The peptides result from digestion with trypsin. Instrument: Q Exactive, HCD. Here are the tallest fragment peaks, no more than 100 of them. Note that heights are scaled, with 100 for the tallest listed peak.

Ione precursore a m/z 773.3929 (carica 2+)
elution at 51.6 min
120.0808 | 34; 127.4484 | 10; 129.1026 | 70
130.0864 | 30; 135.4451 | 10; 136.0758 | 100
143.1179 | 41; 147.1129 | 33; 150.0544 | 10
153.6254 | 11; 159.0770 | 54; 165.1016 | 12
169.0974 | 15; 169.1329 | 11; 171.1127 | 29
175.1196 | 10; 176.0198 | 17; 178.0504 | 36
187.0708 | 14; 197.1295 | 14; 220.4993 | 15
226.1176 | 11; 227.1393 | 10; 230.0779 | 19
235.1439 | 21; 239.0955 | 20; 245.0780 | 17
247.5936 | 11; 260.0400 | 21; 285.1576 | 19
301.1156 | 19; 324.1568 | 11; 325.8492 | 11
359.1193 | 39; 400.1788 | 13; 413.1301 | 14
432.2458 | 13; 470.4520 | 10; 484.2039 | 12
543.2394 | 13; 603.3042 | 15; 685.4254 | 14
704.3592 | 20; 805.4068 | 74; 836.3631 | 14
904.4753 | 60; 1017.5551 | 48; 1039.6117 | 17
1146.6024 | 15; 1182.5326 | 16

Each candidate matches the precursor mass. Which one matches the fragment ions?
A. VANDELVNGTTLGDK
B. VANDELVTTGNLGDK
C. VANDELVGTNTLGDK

It is B, VANDELVTTGNLGDK. b and y ions that find a matching peak: 9 for A, 11 for B and 9 for C.

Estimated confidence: high, 99%
Peak identities:
147.1129,y1
432.2458,y4
603.3042,y6
704.3592,y7
805.4068,y8
904.4753,y9
1017.5551,y10
1146.6024,y11
171.1127,b2
285.1576,b3
400.1788,b4
129.1026,y1-H2O
130.0864,y1-NH3
143.1179,a2
301.1156,AND internal
359.1193,NDE internal